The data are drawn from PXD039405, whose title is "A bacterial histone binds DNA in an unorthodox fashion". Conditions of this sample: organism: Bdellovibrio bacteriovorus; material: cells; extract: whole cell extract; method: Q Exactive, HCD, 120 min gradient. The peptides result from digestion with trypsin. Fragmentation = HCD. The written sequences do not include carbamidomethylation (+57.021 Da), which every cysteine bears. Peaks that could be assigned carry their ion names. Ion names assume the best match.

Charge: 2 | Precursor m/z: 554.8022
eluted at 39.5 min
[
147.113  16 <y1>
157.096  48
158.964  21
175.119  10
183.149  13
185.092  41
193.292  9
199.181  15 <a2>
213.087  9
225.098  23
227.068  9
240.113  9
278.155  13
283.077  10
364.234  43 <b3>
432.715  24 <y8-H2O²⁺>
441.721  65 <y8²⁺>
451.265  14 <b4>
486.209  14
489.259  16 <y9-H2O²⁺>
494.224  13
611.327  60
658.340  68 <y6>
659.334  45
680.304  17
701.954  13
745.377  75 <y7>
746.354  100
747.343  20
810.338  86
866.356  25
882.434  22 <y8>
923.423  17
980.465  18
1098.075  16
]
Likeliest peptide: ILHSPSPTEK - 90%
Elemental formula: C49H81N13O16 | Share of listed intensity explained: 35% | Organism: Bdellovibrio bacteriovorus